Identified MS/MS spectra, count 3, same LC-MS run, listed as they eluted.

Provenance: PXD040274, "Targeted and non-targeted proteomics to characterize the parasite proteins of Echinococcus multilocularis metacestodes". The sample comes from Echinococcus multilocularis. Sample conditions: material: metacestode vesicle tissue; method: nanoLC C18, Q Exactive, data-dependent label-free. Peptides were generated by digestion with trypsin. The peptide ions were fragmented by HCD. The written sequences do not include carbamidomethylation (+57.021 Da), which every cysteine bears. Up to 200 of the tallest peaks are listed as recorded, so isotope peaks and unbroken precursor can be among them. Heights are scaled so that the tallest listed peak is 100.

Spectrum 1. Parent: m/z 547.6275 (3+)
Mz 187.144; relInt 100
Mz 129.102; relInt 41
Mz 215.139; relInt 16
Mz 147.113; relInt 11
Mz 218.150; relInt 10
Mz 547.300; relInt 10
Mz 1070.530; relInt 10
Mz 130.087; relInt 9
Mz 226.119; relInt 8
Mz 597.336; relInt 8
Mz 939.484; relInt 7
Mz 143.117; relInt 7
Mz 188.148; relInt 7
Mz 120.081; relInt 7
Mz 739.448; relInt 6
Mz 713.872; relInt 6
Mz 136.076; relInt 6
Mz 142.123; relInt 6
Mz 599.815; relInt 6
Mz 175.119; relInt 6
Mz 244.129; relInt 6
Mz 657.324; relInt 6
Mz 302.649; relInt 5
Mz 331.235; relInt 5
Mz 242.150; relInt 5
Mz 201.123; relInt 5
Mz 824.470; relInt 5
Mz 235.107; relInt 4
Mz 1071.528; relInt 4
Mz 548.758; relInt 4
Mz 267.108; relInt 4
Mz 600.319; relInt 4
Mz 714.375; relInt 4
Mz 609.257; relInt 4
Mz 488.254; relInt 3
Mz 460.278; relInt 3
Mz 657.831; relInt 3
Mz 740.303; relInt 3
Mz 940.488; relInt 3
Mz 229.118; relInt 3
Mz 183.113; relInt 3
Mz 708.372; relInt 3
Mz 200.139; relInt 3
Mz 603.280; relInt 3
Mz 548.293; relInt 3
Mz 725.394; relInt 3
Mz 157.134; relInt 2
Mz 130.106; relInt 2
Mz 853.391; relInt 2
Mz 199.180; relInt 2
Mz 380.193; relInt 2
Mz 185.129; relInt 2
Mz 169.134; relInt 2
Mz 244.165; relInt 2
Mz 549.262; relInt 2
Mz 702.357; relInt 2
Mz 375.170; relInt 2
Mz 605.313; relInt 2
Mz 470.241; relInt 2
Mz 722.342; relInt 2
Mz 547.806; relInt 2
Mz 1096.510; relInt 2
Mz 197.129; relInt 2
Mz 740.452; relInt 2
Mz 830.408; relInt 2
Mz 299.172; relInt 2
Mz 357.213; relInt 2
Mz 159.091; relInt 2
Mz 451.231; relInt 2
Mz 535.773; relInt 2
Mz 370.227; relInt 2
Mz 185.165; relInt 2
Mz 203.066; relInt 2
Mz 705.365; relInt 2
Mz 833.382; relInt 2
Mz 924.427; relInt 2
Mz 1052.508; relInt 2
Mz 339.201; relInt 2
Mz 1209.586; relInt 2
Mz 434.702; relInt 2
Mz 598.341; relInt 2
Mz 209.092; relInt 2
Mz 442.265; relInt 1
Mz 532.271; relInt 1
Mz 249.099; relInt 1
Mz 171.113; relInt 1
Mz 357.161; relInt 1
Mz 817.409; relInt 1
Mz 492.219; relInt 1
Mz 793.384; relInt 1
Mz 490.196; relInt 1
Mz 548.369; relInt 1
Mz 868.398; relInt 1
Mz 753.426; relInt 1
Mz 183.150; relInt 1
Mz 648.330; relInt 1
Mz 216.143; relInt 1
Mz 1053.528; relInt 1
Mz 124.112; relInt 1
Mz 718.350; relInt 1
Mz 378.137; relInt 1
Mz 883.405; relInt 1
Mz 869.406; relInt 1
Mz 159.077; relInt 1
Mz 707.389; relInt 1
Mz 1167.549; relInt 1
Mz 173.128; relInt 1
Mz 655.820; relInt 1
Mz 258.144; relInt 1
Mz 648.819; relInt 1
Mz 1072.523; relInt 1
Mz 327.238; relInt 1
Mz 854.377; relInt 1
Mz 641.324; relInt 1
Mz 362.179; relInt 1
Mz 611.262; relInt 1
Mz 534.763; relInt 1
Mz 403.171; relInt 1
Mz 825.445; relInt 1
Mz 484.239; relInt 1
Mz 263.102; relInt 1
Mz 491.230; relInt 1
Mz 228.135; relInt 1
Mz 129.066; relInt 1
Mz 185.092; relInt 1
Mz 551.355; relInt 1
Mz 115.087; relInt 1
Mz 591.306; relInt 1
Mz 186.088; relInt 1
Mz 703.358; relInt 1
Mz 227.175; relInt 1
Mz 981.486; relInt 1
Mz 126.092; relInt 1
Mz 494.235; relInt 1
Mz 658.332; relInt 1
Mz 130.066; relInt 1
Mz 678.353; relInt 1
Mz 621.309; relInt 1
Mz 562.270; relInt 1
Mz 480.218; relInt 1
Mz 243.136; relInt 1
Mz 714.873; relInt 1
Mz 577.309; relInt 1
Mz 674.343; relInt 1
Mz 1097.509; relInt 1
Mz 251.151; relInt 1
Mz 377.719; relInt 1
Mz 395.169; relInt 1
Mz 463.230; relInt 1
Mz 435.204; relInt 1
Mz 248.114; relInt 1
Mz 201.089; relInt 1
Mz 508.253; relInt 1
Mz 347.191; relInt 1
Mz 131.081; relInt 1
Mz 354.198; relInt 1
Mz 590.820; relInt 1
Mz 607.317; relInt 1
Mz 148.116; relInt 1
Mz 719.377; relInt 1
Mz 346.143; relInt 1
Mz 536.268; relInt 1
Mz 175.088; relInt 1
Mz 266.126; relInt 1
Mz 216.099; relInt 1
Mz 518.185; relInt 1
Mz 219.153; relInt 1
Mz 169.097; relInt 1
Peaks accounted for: 147.113: y1 | 218.150: y2 | 331.235: y3 | 460.278: y4 | 597.336: y5 | 299.172: y5^2 | 725.394: y6 | 824.470: y7 | 939.484: y8 | 1070.530: y9 | 535.773: y9^2 | 599.815: y10^2 | 657.324: y11^2 | 713.872: y12^2 | 215.139: b2 | 817.409: b7 | 591.306: b10^2 | 655.820: b11^2 | 129.102: y1-H2O | 130.087: y1-NH3 | 200.139: y2-H2O | 201.123: y2-NH3 | 442.265: y4-H2O | 707.389: y6-H2O | 708.372: y6-NH3 | 354.198: y6-H2O^2 | 1052.508: y9-H2O | 648.330: y11-H2O^2 | 648.819: y11-NH3^2 | 705.365: y12-NH3^2 | 197.129: b2-H2O | 187.144: a2 | 157.134: internal IA-CO | 185.129: internal IA | 199.180: internal IL-CO | 227.175: internal IL | 228.135: internal VQ | 229.118: internal LD | 243.136: internal EI | 244.129: internal DK | 249.099: internal HE-H2O | 266.126: internal QH | 267.108: internal HE | 346.143: internal MDV | 357.213: internal LDK | 375.170: internal DKM | 380.193: internal HEI | 395.169: internal QHE | 451.231: internal HEIA | 480.218: internal DVQH | 488.254: internal LDKM | 490.196: internal DKMD | 494.235: internal VQHE | 508.253: internal QHEI | 130.106: y1-H2O isotope | 148.116: y1 isotope | 188.148: a2 isotope | 216.143: b2 isotope | 219.153: y2 isotope | 598.341: y5 isotope | 600.319: y10^2 isotope | 657.831: y11^2 isotope | 658.332: y11^2 2nd isotope | 714.375: y12^2 isotope | 714.873: y12^2 2nd isotope | 940.488: y8 isotope | 1071.528: y9 isotope | 1072.523: y9 2nd isotope
Candidate: TILDKMDVQHEIAK
Confidence in the match: 0.99
Calculated monoisotopic mass: 1639.8603 Da | Precursor mass error: +0.2 ppm | Cleavages seen: 12 of 13 | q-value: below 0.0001 | From protein: T-complex protein 1 subunit epsilon (EmuJ_000717700, A0A068Y534) | Organism: Echinococcus multilocularis

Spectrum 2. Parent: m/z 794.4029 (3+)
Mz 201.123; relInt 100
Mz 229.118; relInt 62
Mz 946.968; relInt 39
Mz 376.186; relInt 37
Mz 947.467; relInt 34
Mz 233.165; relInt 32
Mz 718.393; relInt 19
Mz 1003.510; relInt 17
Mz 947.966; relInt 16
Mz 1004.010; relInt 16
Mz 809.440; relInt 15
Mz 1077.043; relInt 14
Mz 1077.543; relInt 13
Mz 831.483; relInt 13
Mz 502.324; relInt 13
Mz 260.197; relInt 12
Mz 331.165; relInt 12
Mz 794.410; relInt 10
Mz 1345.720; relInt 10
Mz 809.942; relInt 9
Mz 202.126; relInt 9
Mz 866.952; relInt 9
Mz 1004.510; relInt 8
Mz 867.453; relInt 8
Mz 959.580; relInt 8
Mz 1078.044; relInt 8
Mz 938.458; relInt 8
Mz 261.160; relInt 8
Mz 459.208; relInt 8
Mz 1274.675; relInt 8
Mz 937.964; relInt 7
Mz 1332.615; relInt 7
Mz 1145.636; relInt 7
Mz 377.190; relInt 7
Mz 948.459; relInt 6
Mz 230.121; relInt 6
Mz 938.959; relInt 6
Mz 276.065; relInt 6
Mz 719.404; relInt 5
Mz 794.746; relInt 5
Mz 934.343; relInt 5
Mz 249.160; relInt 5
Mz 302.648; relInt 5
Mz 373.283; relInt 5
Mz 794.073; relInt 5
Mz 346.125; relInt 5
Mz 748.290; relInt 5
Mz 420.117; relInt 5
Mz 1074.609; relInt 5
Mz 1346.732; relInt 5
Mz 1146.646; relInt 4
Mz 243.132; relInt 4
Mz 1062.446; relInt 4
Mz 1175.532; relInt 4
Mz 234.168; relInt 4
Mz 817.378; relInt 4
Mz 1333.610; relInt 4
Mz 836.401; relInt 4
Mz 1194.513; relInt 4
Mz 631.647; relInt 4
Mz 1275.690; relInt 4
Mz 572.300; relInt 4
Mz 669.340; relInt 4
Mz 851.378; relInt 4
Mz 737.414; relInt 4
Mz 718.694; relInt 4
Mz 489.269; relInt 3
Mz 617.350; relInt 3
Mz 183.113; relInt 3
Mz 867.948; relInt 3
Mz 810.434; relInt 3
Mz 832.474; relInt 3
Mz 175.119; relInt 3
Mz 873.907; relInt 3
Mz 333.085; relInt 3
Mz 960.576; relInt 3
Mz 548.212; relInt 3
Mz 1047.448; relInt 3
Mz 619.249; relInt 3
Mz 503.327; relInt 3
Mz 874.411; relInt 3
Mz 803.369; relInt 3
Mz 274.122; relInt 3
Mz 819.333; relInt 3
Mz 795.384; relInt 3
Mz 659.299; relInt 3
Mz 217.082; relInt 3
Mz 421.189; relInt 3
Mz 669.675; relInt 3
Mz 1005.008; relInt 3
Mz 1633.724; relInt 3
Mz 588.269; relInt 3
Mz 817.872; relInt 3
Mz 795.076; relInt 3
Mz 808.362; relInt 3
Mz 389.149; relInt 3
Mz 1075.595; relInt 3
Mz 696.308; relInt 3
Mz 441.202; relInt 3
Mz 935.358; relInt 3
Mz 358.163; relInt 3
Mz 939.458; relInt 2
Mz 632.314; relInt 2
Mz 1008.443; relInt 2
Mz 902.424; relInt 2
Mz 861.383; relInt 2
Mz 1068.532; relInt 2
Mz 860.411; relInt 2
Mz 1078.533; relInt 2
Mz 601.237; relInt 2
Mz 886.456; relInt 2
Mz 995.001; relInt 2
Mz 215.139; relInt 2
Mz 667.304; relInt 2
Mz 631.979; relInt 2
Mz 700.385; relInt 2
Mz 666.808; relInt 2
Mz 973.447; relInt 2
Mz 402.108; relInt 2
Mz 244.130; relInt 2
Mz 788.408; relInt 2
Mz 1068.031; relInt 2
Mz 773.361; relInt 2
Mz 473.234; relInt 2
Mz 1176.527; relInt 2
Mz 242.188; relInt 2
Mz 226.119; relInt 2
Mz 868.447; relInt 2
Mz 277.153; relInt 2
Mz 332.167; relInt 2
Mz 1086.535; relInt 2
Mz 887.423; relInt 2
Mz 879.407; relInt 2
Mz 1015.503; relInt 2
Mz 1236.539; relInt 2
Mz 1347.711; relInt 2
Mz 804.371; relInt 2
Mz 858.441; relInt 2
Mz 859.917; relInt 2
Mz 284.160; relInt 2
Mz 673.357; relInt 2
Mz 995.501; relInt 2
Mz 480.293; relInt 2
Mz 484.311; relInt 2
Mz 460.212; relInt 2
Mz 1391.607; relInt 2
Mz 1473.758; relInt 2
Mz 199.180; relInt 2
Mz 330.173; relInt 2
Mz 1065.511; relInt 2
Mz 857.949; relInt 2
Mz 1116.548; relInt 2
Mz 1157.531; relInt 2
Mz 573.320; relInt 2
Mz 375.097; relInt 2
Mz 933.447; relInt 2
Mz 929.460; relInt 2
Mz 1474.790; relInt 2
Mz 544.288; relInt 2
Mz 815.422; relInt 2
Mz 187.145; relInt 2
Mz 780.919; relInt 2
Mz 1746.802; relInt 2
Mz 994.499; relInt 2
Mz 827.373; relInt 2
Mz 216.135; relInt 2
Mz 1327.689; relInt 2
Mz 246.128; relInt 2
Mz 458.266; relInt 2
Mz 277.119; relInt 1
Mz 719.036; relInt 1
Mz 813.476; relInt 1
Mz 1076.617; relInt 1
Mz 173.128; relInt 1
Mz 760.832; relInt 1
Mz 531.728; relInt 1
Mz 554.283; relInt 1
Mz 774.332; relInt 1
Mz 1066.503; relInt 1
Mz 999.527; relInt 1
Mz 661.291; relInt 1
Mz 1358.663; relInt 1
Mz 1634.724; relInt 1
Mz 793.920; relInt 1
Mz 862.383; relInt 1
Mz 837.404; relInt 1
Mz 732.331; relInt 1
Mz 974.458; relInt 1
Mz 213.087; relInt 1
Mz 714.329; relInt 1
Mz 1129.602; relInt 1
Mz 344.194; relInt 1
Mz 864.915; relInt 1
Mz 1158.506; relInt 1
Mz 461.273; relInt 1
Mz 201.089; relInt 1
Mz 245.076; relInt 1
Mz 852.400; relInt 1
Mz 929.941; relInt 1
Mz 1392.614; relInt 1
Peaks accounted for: 260.197: y2 | 373.283: y3 | 187.145: y3^2 | 502.324: y4 | 617.350: y5 | 718.393: y6 | 831.483: y7 | 959.580: y8 | 480.293: y8^2 | 1074.609: y9 | 1145.636: y10 | 573.320: y10^2 | 1274.675: y11 | 1345.720: y12 | 673.357: y12^2 | 737.414: y13^2 | 809.440: y15^2 | 866.952: y16^2 | 946.968: y17^2 | 1003.510: y18^2 | 669.340: y18^3 | 1077.043: y19^2 | 229.118: b2 | 376.186: b3 | 489.269: b4 | 242.188: y2-H2O | 484.311: y4-H2O | 700.385: y6-H2O | 813.476: y7-H2O | 857.949: y16-H2O^2 | 937.964: y17-H2O^2 | 994.499: y18-H2O^2 | 995.001: y18-NH3^2 | 1068.031: y19-H2O^2 | 201.123: a2 | 461.273: a4 | 201.089: internal AE | 215.139: internal IT | 216.135: internal SK | 217.082: internal TD | 233.165: internal IF-CO | 243.132: internal EL | 244.130: internal DK | 245.076: internal DE | 246.128: internal IC-CO | 261.160: internal IF | 274.122: internal IC | 276.065: internal CD | 333.085: internal CDG | 344.194: internal GSKA | 346.125: internal TDE | 358.163: internal DEL | 389.149: internal ICD | 420.117: internal CDGS | 421.189: internal FIC | 459.208: internal ITDE | 202.126: a2 isotope | 230.121: b2 isotope | 234.168: internal IF-CO isotope | 377.190: b3 isotope | 460.212: internal ITDE isotope | 503.327: y4 isotope | 669.675: y18^3 isotope | 809.942: y15^2 isotope | 867.453: y16^2 isotope | 867.948: y16^2 2nd isotope | 868.447: y16^2 3rd isotope | 938.458: y17-H2O^2 isotope | 938.959: y17-H2O^2 2nd isotope | 939.458: y17-H2O^2 3rd isotope | 947.467: y17^2 isotope | 947.966: y17^2 2nd isotope | 960.576: y8 isotope | 995.501: y18-NH3^2 isotope | 1004.010: y18^2 isotope | 1004.510: y18^2 2nd isotope | 1005.008: y18^2 3rd isotope | 1068.532: y19-H2O^2 isotope | 1077.543: y19^2 isotope | 1078.044: y19^2 2nd isotope | 1146.646: y10 isotope | 1346.732: y12 isotope
Candidate: DIFICDGSKAEADKITDELLK
Confidence in the match: 0.99
Calculated monoisotopic mass: 2380.1832 Da | Precursor mass error: +1.5 ppm | Cleavages seen: 17 of 20 | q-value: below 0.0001

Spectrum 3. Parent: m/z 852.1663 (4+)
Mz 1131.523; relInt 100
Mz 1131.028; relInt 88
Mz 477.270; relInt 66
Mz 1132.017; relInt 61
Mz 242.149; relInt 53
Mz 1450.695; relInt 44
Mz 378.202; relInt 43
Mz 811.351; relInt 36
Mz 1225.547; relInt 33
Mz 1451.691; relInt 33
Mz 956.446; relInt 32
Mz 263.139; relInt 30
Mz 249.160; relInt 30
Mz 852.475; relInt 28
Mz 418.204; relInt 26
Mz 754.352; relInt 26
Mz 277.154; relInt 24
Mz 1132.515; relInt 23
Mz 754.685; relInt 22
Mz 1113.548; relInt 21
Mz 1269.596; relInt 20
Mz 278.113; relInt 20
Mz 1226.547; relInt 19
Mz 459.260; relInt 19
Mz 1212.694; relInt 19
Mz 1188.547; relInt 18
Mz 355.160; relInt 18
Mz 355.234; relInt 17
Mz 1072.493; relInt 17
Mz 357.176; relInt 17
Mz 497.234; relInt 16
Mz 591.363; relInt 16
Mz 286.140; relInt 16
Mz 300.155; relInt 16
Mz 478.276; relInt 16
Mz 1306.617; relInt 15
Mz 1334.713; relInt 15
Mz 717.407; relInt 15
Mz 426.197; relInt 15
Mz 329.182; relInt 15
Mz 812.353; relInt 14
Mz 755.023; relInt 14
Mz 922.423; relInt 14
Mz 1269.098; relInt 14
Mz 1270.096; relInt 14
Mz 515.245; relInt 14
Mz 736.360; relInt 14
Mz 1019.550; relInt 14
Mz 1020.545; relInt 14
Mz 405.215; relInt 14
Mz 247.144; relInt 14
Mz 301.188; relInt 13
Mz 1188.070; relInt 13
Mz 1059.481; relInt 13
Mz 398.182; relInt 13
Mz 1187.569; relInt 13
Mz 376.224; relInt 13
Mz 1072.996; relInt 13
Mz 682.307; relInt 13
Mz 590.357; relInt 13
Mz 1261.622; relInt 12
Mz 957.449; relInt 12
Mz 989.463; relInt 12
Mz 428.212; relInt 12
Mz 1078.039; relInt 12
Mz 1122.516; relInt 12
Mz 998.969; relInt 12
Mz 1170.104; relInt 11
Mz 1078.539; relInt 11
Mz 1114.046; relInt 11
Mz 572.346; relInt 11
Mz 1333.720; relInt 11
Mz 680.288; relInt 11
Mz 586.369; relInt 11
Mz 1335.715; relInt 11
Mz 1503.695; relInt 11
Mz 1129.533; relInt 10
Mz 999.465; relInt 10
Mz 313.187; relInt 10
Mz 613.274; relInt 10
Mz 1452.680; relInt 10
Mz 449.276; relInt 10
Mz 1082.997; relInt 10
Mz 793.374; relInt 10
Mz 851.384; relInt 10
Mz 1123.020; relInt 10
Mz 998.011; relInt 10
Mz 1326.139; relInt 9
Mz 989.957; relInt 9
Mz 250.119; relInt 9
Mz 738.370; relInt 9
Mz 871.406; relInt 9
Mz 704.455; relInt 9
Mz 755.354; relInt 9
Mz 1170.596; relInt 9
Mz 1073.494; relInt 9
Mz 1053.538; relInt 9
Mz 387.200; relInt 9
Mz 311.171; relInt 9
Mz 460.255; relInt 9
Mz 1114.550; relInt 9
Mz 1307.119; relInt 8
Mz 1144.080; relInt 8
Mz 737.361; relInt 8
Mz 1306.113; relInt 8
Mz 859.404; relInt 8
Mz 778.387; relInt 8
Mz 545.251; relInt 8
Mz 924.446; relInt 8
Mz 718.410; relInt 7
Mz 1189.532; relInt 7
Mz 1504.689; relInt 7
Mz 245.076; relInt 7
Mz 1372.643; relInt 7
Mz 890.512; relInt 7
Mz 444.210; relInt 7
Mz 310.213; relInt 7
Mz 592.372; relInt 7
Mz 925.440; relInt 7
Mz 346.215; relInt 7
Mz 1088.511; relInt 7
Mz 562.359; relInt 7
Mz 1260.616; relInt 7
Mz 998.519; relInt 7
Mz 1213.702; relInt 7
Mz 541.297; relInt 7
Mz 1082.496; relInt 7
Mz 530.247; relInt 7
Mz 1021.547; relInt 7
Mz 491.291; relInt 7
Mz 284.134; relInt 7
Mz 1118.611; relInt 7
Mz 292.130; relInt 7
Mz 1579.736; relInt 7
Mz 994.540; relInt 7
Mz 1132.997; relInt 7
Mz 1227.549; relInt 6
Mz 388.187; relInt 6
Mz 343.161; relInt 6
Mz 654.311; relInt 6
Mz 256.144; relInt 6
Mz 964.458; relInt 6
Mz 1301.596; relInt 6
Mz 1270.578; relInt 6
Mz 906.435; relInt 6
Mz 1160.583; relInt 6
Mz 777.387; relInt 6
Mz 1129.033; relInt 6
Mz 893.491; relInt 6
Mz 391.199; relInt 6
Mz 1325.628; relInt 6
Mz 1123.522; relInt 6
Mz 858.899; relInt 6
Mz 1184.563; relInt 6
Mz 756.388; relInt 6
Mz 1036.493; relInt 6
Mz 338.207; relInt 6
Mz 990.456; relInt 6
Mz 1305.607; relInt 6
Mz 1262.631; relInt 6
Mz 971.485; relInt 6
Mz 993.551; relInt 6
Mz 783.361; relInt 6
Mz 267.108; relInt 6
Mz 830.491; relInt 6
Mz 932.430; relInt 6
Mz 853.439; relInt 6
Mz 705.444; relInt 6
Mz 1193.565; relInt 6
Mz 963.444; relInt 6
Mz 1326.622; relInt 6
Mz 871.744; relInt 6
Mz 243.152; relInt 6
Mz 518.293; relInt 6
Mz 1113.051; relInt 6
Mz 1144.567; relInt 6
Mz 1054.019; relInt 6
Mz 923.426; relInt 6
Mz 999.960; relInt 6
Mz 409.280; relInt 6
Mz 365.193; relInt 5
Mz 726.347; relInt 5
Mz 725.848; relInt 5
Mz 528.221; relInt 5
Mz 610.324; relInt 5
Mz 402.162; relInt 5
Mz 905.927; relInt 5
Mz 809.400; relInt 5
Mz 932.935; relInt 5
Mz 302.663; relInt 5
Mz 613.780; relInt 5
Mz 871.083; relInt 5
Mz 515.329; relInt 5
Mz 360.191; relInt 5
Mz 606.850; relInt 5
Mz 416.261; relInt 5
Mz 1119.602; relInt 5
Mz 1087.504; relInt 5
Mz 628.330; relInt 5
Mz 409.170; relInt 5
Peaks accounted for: 418.204: y3 | 793.374: y6 | 956.446: y7 | 1225.547: y10 | 613.274: y10^2 | 1450.695: y12 | 725.848: y12^2 | 1579.736: y13 | 858.899: y14^2 | 932.430: y15^2 | 989.463: y16^2 | 1082.496: y17^2 | 1131.028: y18^2 | 754.352: y18^3 | 1187.569: y19^2 | 1269.098: y20^2 | 1325.628: y21^2 | 329.182: b4 | 444.210: b5 | 515.245: b6 | 628.330: b7 | 756.388: b8 | 388.187: y6-H2O^2 | 1122.516: y18-NH3^2 | 311.171: b4-H2O | 426.197: b5-H2O | 497.234: b6-H2O | 610.324: b7-H2O | 738.370: b8-H2O | 301.188: a4 | 242.149: internal AGL | 286.140: internal GLD | 300.155: internal LDA | 313.187: internal AIQ | 355.234: internal IQI | 357.176: internal AGLD | 398.182: internal PWN | 405.215: internal QIY | 428.212: internal DAIQ | 518.293: internal IQIY | 528.221: internal NFHE | 545.251: internal PWNF | 682.307: internal PWNFH | 811.351: internal PWNFHE | 243.152: internal AGL isotope | 613.780: y10^2 isotope | 726.347: y12^2 isotope | 754.685: y18^3 isotope | 755.023: y18^3 2nd isotope | 755.354: y18^3 3rd isotope | 812.353: internal PWNFHE isotope | 859.404: y14^2 isotope | 932.935: y15^2 isotope | 957.449: y7 isotope | 989.957: y16^2 isotope | 990.456: y16^2 2nd isotope | 1082.997: y17^2 isotope | 1123.020: y18-NH3^2 isotope | 1123.522: y18-NH3^2 2nd isotope | 1131.523: y18^2 isotope | 1132.017: y18^2 2nd isotope | 1132.515: y18^2 3rd isotope | 1188.070: y19^2 isotope | 1226.547: y10 isotope | 1227.549: y10 2nd isotope | 1269.596: y20^2 isotope | 1270.096: y20^2 2nd isotope | 1326.139: y21^2 isotope | 1451.691: y12 isotope
Candidate: SAGLDAIQIYIPWNFHEPKPGDYLFDNER
Confidence in the match: 0.99
Calculated monoisotopic mass: 3404.6466 Da | Precursor mass error: -3.1 ppm | Cleavages seen: 18 of 28 | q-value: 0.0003 | From protein: Beta-galactosidase (EmuJ_000741700, A0A068Y5S4) | Organism: Echinococcus multilocularis